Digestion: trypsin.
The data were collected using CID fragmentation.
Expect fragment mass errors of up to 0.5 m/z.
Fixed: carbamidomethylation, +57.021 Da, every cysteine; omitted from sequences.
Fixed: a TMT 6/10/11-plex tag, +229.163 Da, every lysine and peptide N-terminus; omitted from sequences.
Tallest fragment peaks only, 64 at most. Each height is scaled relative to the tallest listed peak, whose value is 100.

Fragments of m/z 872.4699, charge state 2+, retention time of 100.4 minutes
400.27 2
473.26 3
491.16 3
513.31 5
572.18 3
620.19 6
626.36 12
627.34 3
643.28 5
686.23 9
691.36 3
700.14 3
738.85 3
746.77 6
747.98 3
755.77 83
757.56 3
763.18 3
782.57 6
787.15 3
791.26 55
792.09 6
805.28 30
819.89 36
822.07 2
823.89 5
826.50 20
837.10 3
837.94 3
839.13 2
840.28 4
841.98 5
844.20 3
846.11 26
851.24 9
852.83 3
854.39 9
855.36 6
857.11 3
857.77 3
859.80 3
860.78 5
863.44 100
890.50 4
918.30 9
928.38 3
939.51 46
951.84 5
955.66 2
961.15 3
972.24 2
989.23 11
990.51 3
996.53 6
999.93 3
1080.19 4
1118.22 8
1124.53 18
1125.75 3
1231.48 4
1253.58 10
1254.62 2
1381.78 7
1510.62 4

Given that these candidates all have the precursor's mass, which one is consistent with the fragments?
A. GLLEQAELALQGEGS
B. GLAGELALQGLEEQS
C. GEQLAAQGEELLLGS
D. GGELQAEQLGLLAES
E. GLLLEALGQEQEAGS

Answer: E
b and y ions matched in the spectrum: 4 for A, 4 for B, 0 for C, 1 for D and 19 for E.

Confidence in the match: high, 99%
Fragment assignments:
| m/z | ion |
|---|---|
| 491.16 | y5 |
| 620.19 | y6 |
| 805.28 | y8 |
| 918.30 | y9 |
| 989.23 | y10 |
| 1231.48 | y12 |
| 400.27 | b2 |
| 513.31 | b3 |
| 626.36 | b4 |
| 826.50 | b6 |
| 939.51 | b7 |
| 996.53 | b8 |
| 1124.53 | b9 |
| 1253.58 | b10 |
| 1381.78 | b11 |
| 1510.62 | b12 |
| 787.15 | y8-H2O |
| 863.44 | precursor-H2O^2 |
| 627.34 | b4+i |
| 1254.62 | b10+i |